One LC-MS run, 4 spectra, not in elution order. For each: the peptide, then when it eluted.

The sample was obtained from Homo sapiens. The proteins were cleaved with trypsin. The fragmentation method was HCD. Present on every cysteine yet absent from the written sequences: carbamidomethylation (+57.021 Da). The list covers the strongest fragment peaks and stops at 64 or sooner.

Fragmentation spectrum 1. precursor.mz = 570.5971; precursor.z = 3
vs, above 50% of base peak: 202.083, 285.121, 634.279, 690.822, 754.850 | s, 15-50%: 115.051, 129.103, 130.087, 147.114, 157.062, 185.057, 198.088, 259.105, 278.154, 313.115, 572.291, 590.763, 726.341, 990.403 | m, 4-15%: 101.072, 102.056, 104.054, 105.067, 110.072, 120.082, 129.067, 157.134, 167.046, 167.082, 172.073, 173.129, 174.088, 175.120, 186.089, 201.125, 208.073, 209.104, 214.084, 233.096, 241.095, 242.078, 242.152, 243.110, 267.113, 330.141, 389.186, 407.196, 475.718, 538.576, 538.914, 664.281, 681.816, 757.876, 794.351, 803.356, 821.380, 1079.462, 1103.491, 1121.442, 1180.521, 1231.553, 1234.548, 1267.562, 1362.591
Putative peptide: SNGALSTEEREEEMK (high, 99%)
Peak annotations: {"101.072": "GA-CO internal", "102.056": "imm E", "104.054": "imm M", "129.067": "GA internal", "129.103": "y1-H2O", "130.087": "y1-NH3", "147.114": "y1", "172.073": "NG internal", "173.129": "LS-CO internal", "174.088": "a2", "185.057": "b2-NH3", "201.125": "LS internal", "202.083": "b2", "241.095": "b3-H2O", "242.078": "b3-NH3", "242.152": "GAL internal", "243.110": "NGA internal", "259.105": "b3", "278.154": "y2", "313.115": "b4-NH3", "330.141": "b4", "389.186": "y3-H2O", "407.196": "y3", "475.718": "y7++", "590.763": "y9++", "634.279": "y10++", "681.816": "y11-H2O++", "690.822": "y11++", "726.341": "y12++", "754.850": "y13++", "821.380": "y6", "1079.462": "y8", "1180.521": "y9", "1267.562": "y10"}
Eluted at 51.0 min

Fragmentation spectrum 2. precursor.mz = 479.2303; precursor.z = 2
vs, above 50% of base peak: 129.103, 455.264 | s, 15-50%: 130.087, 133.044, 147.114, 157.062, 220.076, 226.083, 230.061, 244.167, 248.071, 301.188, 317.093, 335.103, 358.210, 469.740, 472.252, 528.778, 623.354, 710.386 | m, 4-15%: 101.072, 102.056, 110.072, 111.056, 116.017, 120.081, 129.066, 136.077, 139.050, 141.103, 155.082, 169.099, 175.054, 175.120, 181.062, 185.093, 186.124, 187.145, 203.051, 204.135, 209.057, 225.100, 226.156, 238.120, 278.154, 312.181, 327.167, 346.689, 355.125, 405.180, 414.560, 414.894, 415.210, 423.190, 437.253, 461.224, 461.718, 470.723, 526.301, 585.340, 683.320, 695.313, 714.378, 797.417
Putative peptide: CSSPAPGPGK (high, 99%)
Peak annotations: {"129.103": "y1-H2O", "130.087": "y1-NH3", "133.044": "a1", "141.103": "PA-CO internal", "147.114": "y1", "155.082": "PG internal", "169.099": "PA internal", "185.093": "SP internal", "186.124": "y2-H2O", "204.135": "y2", "220.076": "a2", "230.061": "b2-H2O", "248.071": "b2", "301.188": "y3", "312.181": "y7++", "317.093": "b3-H2O", "335.103": "b3", "346.689": "y8-H2O++", "358.210": "y4", "455.264": "y5", "526.301": "y6", "623.354": "y7", "710.386": "y8", "797.417": "y9"}
Eluted at 23.1 min

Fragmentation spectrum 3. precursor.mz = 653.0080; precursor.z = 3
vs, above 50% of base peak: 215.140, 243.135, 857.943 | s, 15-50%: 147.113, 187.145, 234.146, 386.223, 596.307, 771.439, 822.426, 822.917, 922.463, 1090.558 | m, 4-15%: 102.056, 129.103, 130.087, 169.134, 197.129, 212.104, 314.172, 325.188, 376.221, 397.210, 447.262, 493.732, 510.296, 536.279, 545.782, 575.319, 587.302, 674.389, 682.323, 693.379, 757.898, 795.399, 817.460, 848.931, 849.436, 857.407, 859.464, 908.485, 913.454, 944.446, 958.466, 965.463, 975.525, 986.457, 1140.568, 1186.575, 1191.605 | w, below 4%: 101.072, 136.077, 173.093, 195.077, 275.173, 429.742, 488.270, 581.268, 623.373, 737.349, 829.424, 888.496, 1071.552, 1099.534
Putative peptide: LEAEEGRNSLSPVQATQK (high, 99%)
Peak annotations: {"101.072": "imm Q", "102.056": "imm E", "129.103": "y1-H2O", "130.087": "y1-NH3", "147.113": "y1", "169.134": "PV-CO internal", "173.093": "AT internal", "197.129": "PV internal", "215.140": "a2", "243.135": "b2", "275.173": "y2", "314.172": "b3", "325.188": "PVQ internal", "376.221": "y3", "386.223": "y7++", "429.742": "y8++", "447.262": "y4", "493.732": "b9++", "575.319": "y5", "674.389": "y6", "693.379": "y13++", "757.898": "y14++", "771.439": "y7", "822.426": "y15++", "848.931": "y16-H2O++", "849.436": "y16-NH3++", "857.943": "y16++", "913.454": "y17-H2O++", "922.463": "y17++", "958.466": "a9", "986.457": "b9", "1071.552": "a10", "1099.534": "b10", "1186.575": "b11"}
Eluted at 76.5 min

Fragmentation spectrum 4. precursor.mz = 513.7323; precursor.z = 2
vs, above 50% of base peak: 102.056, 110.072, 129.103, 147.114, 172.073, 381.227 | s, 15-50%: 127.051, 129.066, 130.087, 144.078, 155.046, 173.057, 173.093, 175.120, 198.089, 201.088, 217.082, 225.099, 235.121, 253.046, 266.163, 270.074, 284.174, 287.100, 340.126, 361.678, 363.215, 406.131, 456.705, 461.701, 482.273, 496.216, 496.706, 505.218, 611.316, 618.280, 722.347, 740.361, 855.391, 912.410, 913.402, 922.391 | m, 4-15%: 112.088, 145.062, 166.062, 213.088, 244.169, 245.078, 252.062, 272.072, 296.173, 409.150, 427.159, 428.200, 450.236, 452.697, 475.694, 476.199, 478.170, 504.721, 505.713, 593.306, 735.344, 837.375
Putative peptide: NGDEETPHK (high, 99%)
Peak annotations: {"102.056": "imm E", "110.072": "imm H", "129.103": "y1-H2O", "130.087": "y1-NH3", "144.078": "a2", "145.062": "GD-CO internal", "147.114": "y1", "155.046": "b2-NH3", "172.073": "b2", "173.057": "GD internal", "217.082": "DE-CO internal", "235.121": "PH internal", "245.078": "DE internal", "266.163": "y2-H2O", "270.074": "b3-NH3", "284.174": "y2", "287.100": "b3", "361.678": "y6-H2O++", "363.215": "y3-H2O", "381.227": "y3", "428.200": "y7++", "456.705": "y8++", "482.273": "y4", "504.721": "precursor-H2O++", "505.218": "precursor-NH3++", "593.306": "y5-H2O", "611.316": "y5", "722.347": "y6-H2O", "740.361": "y6", "837.375": "y7-H2O", "855.391": "y7", "912.410": "y8"}
Eluted at 14.7 min